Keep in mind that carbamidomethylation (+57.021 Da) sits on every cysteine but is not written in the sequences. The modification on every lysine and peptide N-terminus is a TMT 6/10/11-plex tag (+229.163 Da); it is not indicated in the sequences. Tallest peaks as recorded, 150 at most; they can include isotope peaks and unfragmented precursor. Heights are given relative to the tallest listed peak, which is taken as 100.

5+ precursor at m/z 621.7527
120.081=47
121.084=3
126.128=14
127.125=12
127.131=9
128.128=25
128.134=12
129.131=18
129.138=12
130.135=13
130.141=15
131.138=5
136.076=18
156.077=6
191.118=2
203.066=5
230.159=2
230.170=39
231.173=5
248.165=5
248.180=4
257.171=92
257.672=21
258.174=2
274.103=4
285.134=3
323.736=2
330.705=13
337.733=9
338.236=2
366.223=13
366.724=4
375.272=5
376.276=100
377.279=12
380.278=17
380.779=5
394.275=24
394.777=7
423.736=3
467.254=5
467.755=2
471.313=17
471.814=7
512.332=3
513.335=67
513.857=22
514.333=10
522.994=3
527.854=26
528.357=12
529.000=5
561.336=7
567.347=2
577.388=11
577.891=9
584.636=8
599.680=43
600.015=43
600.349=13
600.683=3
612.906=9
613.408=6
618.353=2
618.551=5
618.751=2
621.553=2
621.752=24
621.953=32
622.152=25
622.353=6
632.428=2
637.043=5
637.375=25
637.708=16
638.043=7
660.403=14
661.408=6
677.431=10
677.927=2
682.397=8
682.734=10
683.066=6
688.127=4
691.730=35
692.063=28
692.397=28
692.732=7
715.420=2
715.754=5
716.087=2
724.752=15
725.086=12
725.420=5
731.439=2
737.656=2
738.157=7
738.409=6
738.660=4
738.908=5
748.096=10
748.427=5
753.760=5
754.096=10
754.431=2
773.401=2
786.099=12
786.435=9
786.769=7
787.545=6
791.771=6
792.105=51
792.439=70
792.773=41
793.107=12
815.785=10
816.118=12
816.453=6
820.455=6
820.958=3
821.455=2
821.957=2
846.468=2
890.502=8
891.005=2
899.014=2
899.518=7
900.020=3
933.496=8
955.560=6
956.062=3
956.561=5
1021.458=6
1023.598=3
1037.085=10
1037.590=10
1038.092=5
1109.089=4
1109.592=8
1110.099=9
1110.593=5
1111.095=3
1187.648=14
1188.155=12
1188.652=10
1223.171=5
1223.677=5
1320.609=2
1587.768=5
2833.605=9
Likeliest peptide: SKLPGIVAEGRDDLYVSDAFHK (very high)
Calculated mass: 3103.7275 Da | Explained intensity: 84% | Observed mass: 3103.727 Da | Order taken from the database: S1-K2, P4-G5, G10-R11
Matched peaks: 376.276 y1+, 513.335 y2+, 257.171 y2++, 660.403 y3+, 330.705 y3++, 731.439 y4+, 366.223 y4++, 846.468 y5+, 423.736 y5++, 933.496 y6+, 467.254 y6++, 584.636 y13+++, 773.401 y19+++, 337.733 b2++, 787.545 b3+, 394.275 b3++, 471.313 b5++, 527.854 b6++, 577.388 b7++, 612.906 b8++, 677.431 b9++, 522.994 b11+++, 561.336 b12+++, 899.014 b13++, 599.680 b13+++, 955.560 b14++, 637.375 b14+++, 1037.085 b15++, 691.730 b15+++, 724.752 b16+++, 753.760 b17+++, 1187.648 b18++, 792.105 b18+++, 1223.171 b19++, 815.785 b19+++, 890.502 b13-NH3++, 618.353 precursor-NH3^5, 621.752 precursor^5, 203.066 internal SD, 274.103 internal SDA, 285.134 internal FH, 120.081 imm F, 136.076 imm Y, 230.170 cleaved tag, 126.128 reporter ion, 127.125 reporter ion, 127.131 reporter ion, 128.128 reporter ion, 128.134 reporter ion, 129.131 reporter ion, 129.138 reporter ion, 130.135 reporter ion, 130.141 reporter ion, 131.138 reporter ion, 121.084 imm F M+1, 231.173 cleaved tag M+1, 257.672 y2++ M+1, 258.174 y2++ M+2, 338.236 b2++ M+1, 366.724 y4++ M+1, 377.279 y1+ M+1, 394.777 b3++ M+1, 467.755 y6++ M+1, 471.814 b5++ M+1, 514.333 y2+ M+1, 528.357 b6++ M+1, 577.891 b7++ M+1, 600.015 b13+++ M+1, 600.349 b13+++ M+2, 600.683 b13+++ M+3, 613.408 b8++ M+1, 618.551 precursor-NH3^5 M+1, 618.751 precursor-NH3^5 M+2, 621.953 precursor^5 M+1, 622.152 precursor^5 M+2, 622.353 precursor^5 M+3, 637.708 b14+++ M+1, 638.043 b14+++ M+2, 661.408 y3+ M+1, 677.927 b9++ M+1, 692.063 b15+++ M+1, 692.397 b15+++ M+2, 692.732 b15+++ M+3, 725.086 b16+++ M+1, 725.420 b16+++ M+2, 754.096 b17+++ M+1, 754.431 b17+++ M+2, 792.439 b18+++ M+1, 792.773 b18+++ M+2, 793.107 b18+++ M+3, 816.118 b19+++ M+1, 816.453 b19+++ M+2, 891.005 b13-NH3++ M+1, 956.062 b14++ M+1, 956.561 b14++ M+2, 1037.590 b15++ M+1, 1038.092 b15++ M+2, 1188.155 b18++ M+1, 1188.652 b18++ M+2, 1223.677 b19++ M+1

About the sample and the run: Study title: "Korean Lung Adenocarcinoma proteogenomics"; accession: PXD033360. Source organism: Homo sapiens. Sample details: material: lung tissue; clinical group: never-smoker lung adenocarcinoma without EGFR or ALK alteration; extract: tryptic peptides, high-pH reversed-phase fraction, global proteome; fraction: 8. Enzymatic digestion was performed using trypsin. For these measurements the instrument was Q Exactive and fragmentation was done by HCD.